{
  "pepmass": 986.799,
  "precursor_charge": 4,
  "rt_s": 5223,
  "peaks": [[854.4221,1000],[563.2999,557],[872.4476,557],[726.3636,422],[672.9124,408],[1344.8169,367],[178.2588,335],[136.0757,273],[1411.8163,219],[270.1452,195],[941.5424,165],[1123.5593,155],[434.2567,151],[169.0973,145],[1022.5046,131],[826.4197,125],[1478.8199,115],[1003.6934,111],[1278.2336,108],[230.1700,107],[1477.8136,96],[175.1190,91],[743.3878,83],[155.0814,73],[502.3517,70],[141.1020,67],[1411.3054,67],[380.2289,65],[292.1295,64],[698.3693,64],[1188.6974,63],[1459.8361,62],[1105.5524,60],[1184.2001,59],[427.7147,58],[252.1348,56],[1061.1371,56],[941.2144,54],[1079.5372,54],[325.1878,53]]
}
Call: (tmtpro)-EEYQPATPGLGMFVEVK(tmtpro)DPEDK(tmtpro)VILAR
How sure: probable, 90%
Close rivals: none
Mods: a TMTpro tag on the N-terminus, a TMTpro tag on K17 and a TMTpro tag on K22
Theoretical neutral mass: 3943.1587 Da
Precursor neutral mass: 3943.167 Da
Order taken from the database: P5-A6, P8-K17, P19-D21, K22-A26
Peak annotations:
| m/z | ion |
|---|---|
| 175.12 | y1 |
| 1003.69 | y6 |
| 502.35 | y6++ |
| 1344.82 | y9 |
| 672.91 | y9++ |
| 1459.84 | y10 |
| 1411.31 | y20++ |
| 941.21 | y20+++ |
| 434.26 | b1 |
| 563.30 | b2 |
| 726.36 | b3 |
| 854.42 | b4 |
| 1022.50 | b6 |
| 1123.56 | b7 |
| 1105.55 | b7-H2O |
| 698.37 | a3 |
| 141.10 | internal PA-CO |
| 155.08 | internal PG |
| 169.10 | internal PA |
| 252.13 | internal PAT-H2O |
| 270.15 | internal PAT |
| 292.13 | internal YQ |
| 325.19 | internal PGLG |
| 136.08 | imm(Y) |
| 941.54 | y20+++ M+1 |
| 1411.82 | y20++ M+1 |

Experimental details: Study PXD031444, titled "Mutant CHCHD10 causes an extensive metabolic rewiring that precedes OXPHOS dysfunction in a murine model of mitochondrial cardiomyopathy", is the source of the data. The sample was obtained from Mus musculus. Conditions of this sample: material: heart. Digest: trypsin. MS instrument: Orbitrap Fusion Lumos | fragmentation: HCD.